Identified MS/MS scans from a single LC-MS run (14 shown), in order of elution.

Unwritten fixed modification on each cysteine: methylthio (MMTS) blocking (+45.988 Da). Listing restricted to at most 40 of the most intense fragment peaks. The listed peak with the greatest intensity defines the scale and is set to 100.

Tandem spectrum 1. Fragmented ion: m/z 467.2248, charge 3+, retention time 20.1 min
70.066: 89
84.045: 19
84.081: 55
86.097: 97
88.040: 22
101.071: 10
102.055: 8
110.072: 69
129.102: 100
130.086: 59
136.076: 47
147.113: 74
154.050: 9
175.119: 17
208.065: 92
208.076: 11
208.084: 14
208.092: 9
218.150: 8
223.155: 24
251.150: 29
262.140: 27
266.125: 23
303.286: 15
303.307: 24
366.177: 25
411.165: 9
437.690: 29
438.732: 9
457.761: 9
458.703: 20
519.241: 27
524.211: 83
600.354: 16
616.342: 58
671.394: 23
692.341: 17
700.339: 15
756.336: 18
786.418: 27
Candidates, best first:
  HQEEPYSERPK 0.90
Elemental formula: C60H90N18O21
Theoretical neutral mass: 1398.6528 Da
Precursor error: -0.2 ppm
Intensity explained: 54%
Measured neutral mass: 1398.653 Da
What each peak is: {"y1": 147.113, "y5": 616.342, "y7²⁺": 438.732, "b2": 266.125, "b4": 524.211, "y1-H2O": 129.102, "y1-NH3": 130.086, "prec²⁺": 700.339, "imm P": 70.066, "imm E-H2O": 84.045, "imm K-NH3": 84.081, "imm Q": 101.071, "imm E": 102.055, "imm H": 110.072, "imm Y": 136.076}

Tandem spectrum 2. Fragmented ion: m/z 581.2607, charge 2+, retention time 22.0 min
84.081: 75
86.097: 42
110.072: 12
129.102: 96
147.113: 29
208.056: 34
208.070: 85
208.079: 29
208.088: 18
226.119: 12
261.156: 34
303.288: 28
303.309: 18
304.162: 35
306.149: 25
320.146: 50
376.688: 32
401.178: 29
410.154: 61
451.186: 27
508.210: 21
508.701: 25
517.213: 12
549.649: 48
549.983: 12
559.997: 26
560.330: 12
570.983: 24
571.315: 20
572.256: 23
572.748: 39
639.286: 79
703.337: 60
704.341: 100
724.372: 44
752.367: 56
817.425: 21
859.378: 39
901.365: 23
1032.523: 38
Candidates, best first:
  REDTHICNK 0.99
Elemental formula: C45H76N16O16S2
Theoretical neutral mass: 1160.5067 Da
Precursor error: +0.2 ppm
Intensity explained: 52%
Measured neutral mass: 1160.507 Da
What each peak is: {"y1": 147.113, "y2": 261.156, "y3": 410.154, "b3": 401.178, "b5": 639.286, "b5²⁺": 320.146, "b6": 752.367, "b6²⁺": 376.688, "b7": 901.365, "b7²⁺": 451.186, "b8²⁺": 508.210, "y1-H2O": 129.102, "a6": 724.372, "prec-H2O²⁺": 572.256, "prec-NH3²⁺": 572.748, "imm K-NH3": 84.081, "imm L/I": 86.097, "imm H": 110.072}

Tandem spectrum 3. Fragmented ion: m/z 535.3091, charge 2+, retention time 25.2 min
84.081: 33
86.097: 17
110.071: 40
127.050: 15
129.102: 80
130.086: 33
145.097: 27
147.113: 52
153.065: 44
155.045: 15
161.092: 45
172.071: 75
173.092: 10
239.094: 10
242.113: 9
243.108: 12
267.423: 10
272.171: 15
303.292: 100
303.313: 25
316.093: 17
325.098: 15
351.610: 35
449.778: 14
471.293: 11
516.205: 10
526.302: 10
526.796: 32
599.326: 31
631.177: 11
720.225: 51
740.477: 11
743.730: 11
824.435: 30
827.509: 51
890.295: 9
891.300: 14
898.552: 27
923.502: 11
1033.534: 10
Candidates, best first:
  GNASLRPQVK 0.99
Elemental formula: C45H80N16O14
Theoretical neutral mass: 1068.6040 Da
Precursor error: -0.3 ppm
Intensity explained: 51%
Measured neutral mass: 1068.604 Da
What each peak is: {"y1": 147.113, "y4": 471.293, "y6": 740.477, "y7": 827.509, "y8": 898.552, "y8²⁺": 449.778, "b2": 172.071, "b3": 243.108, "b6": 599.326, "b8": 824.435, "b9": 923.502, "y1-H2O": 129.102, "y1-NH3": 130.086, "b2-NH3": 155.045, "prec-H2O²⁺": 526.302, "prec-NH3²⁺": 526.796, "imm K-NH3": 84.081, "imm L/I": 86.097}

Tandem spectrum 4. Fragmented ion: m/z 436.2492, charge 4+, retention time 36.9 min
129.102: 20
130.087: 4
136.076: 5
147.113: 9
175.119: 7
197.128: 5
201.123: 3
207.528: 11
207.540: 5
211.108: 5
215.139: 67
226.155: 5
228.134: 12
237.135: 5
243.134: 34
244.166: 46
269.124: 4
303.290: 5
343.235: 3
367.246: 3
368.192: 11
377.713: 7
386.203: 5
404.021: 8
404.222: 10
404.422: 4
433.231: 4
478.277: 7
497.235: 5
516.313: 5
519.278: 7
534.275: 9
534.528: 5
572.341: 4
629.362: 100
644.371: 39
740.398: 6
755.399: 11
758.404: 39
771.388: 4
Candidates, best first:
  HVLQPPPKPTQPTSSK 0.90
Elemental formula: C78H128N22O23
Theoretical neutral mass: 1740.9523 Da
Precursor error: +8.8 ppm
Intensity explained: 9%
Measured neutral mass: 1740.968 Da
What each peak is: {"y1": 147.113, "y5": 519.278, "b2": 237.135, "b4": 478.277, "y1-H2O": 129.102, "y1-NH3": 130.087}

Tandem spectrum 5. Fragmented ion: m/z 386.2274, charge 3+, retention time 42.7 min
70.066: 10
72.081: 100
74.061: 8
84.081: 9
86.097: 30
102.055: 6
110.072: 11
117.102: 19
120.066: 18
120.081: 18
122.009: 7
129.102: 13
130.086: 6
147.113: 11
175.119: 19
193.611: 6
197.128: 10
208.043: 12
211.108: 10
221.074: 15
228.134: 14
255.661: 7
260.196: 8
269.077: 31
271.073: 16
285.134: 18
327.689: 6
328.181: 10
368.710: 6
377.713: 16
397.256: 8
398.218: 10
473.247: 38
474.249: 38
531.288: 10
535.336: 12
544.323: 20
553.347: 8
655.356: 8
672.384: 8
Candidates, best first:
  RIQQEEILK 0.90
Elemental formula: C50H89N15O16
Theoretical neutral mass: 1155.6612 Da
Precursor error: -0.7 ppm
Intensity explained: 17%
Measured neutral mass: 1155.660 Da
What each peak is: {"y1": 147.113, "y1²⁺": 74.061, "y2": 260.196, "b5": 655.356, "b5²⁺": 328.181, "y1-H2O": 129.102, "y1-NH3": 130.086, "imm K-NH3": 84.081, "imm L/I": 86.097, "imm E": 102.055}

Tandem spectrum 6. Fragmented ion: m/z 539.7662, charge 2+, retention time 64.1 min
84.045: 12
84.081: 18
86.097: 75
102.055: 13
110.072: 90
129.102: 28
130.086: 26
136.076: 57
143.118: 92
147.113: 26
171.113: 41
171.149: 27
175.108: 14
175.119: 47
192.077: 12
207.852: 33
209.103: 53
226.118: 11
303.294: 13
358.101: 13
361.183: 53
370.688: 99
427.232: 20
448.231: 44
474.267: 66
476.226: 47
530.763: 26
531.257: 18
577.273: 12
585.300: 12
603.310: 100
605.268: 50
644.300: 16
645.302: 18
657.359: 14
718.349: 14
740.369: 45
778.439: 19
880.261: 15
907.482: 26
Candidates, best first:
  (-17.03)-QNLHEIGER 0.99
Elemental formula: C45H71N15O16
Theoretical neutral mass: 1077.5203 Da
Precursor error: -2.3 ppm
Intensity explained: 69%
Measured neutral mass: 1077.518 Da
What each peak is: {"y1": 175.119, "y3": 361.183, "y4": 474.267, "y5": 603.310, "y6": 740.369, "y6²⁺": 370.688, "y7²⁺": 427.232, "b4": 476.226, "b5": 605.268, "b6": 718.349, "y5-H2O": 585.300, "a1": 84.045, "a4": 448.231, "a5": 577.273, "prec-H2O²⁺": 530.763, "prec-NH3²⁺": 531.257, "internal IG-CO": 143.118, "internal IG": 171.113, "imm L/I": 86.097, "imm E": 102.055, "imm H": 110.072}

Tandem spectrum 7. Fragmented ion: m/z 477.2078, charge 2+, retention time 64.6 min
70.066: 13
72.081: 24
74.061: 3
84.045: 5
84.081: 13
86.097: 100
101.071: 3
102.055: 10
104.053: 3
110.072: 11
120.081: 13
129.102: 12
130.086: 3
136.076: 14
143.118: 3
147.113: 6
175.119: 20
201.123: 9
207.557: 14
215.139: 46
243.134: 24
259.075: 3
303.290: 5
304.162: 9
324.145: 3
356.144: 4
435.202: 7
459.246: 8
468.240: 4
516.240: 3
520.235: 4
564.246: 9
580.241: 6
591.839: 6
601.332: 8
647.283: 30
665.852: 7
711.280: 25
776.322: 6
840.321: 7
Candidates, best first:
  LEM(+15.99)EMER 0.98
Elemental formula: C37H64N10O15S2
Theoretical neutral mass: 952.3994 Da
Precursor error: +1.7 ppm
Intensity explained: 61%
Measured neutral mass: 952.401 Da
What each peak is: {"y1": 175.119, "y2": 304.162, "y3": 435.202, "y4": 564.246, "y5": 711.280, "y5²⁺": 356.144, "y6": 840.321, "b2": 243.134, "y5-CH4SO": 647.283, "y5-CH4SO²⁺": 324.145, "y6-CH4SO": 776.322, "a2": 215.139, "imm E-H2O": 84.045, "imm L/I": 86.097, "imm E": 102.055, "imm M": 104.053}

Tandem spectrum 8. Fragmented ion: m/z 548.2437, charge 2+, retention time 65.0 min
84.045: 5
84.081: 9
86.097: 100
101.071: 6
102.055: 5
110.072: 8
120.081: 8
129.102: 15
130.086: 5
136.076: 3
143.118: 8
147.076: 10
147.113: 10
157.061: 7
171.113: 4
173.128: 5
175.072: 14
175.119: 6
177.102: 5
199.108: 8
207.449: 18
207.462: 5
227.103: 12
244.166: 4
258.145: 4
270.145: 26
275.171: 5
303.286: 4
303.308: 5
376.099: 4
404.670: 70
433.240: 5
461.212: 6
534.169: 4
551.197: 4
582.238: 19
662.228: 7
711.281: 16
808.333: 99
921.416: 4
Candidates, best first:
  SSLPECSAQK 0.99
Elemental formula: C43H74N12O17S2
Theoretical neutral mass: 1094.4736 Da
Precursor error: -0.7 ppm
Intensity explained: 85%
Measured neutral mass: 1094.473 Da
What each peak is: {"y1": 147.113, "y2": 275.171, "y4": 433.240, "y5": 582.238, "y6": 711.281, "y7": 808.333, "y7²⁺": 404.670, "y8": 921.416, "y8²⁺": 461.212, "b2": 175.072, "y1-H2O": 129.102, "y1-NH3": 130.086, "y2-NH3": 258.145, "b2-H2O": 157.061, "b3-H2O": 270.145, "a2": 147.076, "internal PE-CO": 199.108, "internal PE": 227.103, "internal PEC": 376.099, "internal PECSA": 534.169, "internal PECSAQ": 662.228, "imm E-H2O": 84.045, "imm K-NH3": 84.081, "imm L/I": 86.097, "imm Q": 101.071, "imm E": 102.055}

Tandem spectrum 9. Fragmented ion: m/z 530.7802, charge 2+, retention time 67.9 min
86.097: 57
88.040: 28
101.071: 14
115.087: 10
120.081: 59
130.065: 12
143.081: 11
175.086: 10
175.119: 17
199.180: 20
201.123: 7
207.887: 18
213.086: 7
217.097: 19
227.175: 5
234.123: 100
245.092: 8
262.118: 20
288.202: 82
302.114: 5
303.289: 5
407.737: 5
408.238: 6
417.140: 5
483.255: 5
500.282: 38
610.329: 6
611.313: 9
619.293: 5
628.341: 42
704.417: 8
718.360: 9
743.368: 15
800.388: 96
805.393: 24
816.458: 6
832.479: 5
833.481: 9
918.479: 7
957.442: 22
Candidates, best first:
  AALSVDEVEK 0.90
Elemental formula: C45H77N11O18
Theoretical neutral mass: 1059.5448 Da
Precursor error: +1.0 ppm
Intensity explained: 18%
Measured neutral mass: 1059.546 Da
What each peak is: {"y5": 619.293, "y6": 718.360, "y7": 805.393, "y8": 918.479, "b2": 143.081, "a2": 115.087, "imm L/I": 86.097, "imm D": 88.040}
Apparently also in the isolation window: NFGDQPDIR (2+, m/z 531.25): y1 175.119, b2 262.118, y2 288.202, y4 500.282, y5 628.341, y6 743.368, y7 800.388

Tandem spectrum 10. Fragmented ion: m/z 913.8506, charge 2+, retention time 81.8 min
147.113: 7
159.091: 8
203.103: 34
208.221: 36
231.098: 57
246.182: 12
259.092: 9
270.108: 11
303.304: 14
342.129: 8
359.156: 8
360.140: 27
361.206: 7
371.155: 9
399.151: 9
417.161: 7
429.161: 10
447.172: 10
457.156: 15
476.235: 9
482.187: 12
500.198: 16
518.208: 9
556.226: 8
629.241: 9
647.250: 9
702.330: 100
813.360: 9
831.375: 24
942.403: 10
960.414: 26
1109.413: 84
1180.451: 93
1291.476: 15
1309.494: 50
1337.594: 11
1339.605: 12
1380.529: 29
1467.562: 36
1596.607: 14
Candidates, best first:
  TEESAEACEEPEDDVK 0.99
Elemental formula: C71H111N17O35S2
Theoretical neutral mass: 1825.6870 Da
Precursor error: -0.2 ppm
Intensity explained: 86%
Measured neutral mass: 1825.687 Da
What each peak is: {"y1": 147.113, "y2": 246.182, "y3": 361.206, "y4": 476.235, "y6": 702.330, "y7": 831.375, "y8": 960.414, "y9": 1109.413, "y10": 1180.451, "y11": 1309.494, "y12": 1380.529, "y13": 1467.562, "y14": 1596.607, "b2": 231.098, "b3": 360.140, "b4": 447.172, "b5": 518.208, "b6": 647.250, "y7-H2O": 813.360, "y8-H2O": 942.403, "y11-H2O": 1291.476, "b3-H2O": 342.129, "b4-H2O": 429.161, "b5-H2O": 500.198, "b6-H2O": 629.241, "a2": 203.103, "internal EE": 259.092, "internal SAEA": 359.156, "internal EESA": 417.161, "internal PEDD": 457.156, "internal PEDDV": 556.226}

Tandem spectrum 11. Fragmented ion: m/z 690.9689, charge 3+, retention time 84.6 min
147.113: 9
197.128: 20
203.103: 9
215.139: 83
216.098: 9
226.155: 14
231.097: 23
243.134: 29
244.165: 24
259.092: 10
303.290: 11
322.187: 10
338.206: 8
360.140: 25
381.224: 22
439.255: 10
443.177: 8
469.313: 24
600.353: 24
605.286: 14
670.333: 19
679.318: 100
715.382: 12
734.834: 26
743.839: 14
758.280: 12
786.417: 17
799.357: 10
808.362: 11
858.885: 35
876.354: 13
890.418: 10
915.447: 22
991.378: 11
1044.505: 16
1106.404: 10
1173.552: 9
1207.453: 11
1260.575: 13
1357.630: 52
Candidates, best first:
  KKPCLTFTDDGCGMTPHK 0.90
Elemental formula: C86H139N23O26S5
Theoretical neutral mass: 2069.8865 Da
Precursor error: -0.8 ppm
Intensity explained: 12%
Measured neutral mass: 2069.885 Da
What each peak is: {"y1": 147.113, "y3": 381.224, "y6": 670.333, "y8": 876.354, "y9": 991.378, "y10": 1106.404, "y11": 1207.453}
Apparently also in the isolation window: EIITEEPSEEEADMPKPK (3+, m/z 691.33): b2 243.134, y2 244.165, y4 469.313, y5 600.353, y6 715.382, y7 786.417, y9 1044.505, y10 1173.552, y11 1260.575, y12 1357.630

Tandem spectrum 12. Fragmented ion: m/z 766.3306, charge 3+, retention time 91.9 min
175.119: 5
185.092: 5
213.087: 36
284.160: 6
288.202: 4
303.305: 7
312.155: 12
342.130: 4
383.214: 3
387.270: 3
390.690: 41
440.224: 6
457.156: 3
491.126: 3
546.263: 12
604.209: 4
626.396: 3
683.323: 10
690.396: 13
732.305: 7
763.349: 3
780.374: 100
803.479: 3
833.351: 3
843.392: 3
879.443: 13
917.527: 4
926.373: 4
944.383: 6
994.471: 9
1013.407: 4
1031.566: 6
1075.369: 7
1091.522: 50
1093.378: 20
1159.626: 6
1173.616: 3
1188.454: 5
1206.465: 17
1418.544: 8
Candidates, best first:
  EDETKPEDCIPDVPGNEHAR 0.90
Elemental formula: C93H145N27O37S2
Theoretical neutral mass: 2295.9736 Da
Precursor error: -1.6 ppm
Intensity explained: 84%
Measured neutral mass: 2295.970 Da
What each peak is: {"y1": 175.119, "y3": 383.214, "y6": 683.323, "y7": 780.374, "y7²⁺": 390.690, "y8": 879.443, "y8²⁺": 440.224, "y9": 994.471, "y10": 1091.522, "y10²⁺": 546.263, "b8": 944.383, "b9": 1093.378, "b10": 1206.465, "b12": 1418.544, "y7-NH3": 763.349, "b4-H2O": 457.156, "b8-H2O": 926.373, "b9-H2O": 1075.369, "b10-H2O": 1188.454, "internal PD-CO": 185.092, "internal PD": 213.087, "internal PDV": 312.155, "internal PED": 342.130, "internal PEDC": 491.126, "internal PEDCI": 604.209}

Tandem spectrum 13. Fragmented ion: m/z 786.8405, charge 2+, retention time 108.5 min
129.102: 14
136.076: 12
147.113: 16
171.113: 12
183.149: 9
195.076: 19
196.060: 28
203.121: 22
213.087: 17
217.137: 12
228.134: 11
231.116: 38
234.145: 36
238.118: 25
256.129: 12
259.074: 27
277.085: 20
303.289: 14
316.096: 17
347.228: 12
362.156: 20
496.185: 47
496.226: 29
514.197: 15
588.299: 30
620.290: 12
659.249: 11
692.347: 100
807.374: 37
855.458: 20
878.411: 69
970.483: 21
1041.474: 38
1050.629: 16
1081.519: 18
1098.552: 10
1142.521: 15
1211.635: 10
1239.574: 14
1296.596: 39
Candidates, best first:
  EM(+15.99)GPTYADPVCLSK 0.99
Elemental formula: C66H105N15O23S3
Theoretical neutral mass: 1571.6670 Da
Precursor error: -0.3 ppm
Intensity explained: 63%
Measured neutral mass: 1571.666 Da
What each peak is: {"y1": 147.113, "y2": 234.145, "y3": 347.228, "y4": 496.226, "y6": 692.347, "y7": 807.374, "y8": 878.411, "y9": 1041.474, "y10": 1142.521, "y11": 1239.574, "y11²⁺": 620.290, "y12": 1296.596, "b2": 277.085, "y1-H2O": 129.102, "b2-CH4SO": 213.087, "b2-H2O": 259.074, "b3-H2O": 316.096, "b5-H2O": 514.197, "internal GPT-H2O": 238.118, "internal GPT": 256.129, "internal VCL": 362.156, "imm Y": 136.076}

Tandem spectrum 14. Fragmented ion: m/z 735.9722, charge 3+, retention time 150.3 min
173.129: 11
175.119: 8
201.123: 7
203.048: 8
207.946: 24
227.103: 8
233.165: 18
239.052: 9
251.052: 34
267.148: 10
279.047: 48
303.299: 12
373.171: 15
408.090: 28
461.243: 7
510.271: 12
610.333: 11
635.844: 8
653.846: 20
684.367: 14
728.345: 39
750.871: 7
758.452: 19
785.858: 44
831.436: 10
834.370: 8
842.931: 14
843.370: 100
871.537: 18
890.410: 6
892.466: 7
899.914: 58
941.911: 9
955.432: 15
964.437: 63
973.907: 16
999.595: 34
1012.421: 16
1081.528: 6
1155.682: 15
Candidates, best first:
  CEELDDCSSIFSGVGSRPGR 0.90
Elemental formula: C87H140N26O33S4
Theoretical neutral mass: 2204.8959 Da
Precursor error: -0.5 ppm
Intensity explained: 62%
Measured neutral mass: 2204.895 Da
What each peak is: {"y1": 175.119, "y10²⁺": 510.271, "y12²⁺": 610.333, "y13²⁺": 653.846, "y14²⁺": 728.345, "y15²⁺": 785.858, "y16²⁺": 843.370, "y17²⁺": 899.914, "y18²⁺": 964.437, "b2": 279.047, "b3": 408.090, "y16-H2O²⁺": 834.370, "y18-H2O²⁺": 955.432, "a2": 251.052, "internal SI-CO": 173.129, "internal SI": 201.123}

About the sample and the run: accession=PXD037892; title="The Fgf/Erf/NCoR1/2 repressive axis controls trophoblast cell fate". The analysed material came from Mus musculus. The sample: strain: TSGFP trophoblast stem cell line; material: trophoblast stem cells; genotype: Tbl1x-3xFlag overexpression; treatment: PD0325901; dose: 3 µM; extract: anti-FLAG co-immunoprecipitation of nuclear extract, on-bead digest; method: Q Exactive HF. The proteins had been digested by trypsin. MS/MS fragmentation: HCD.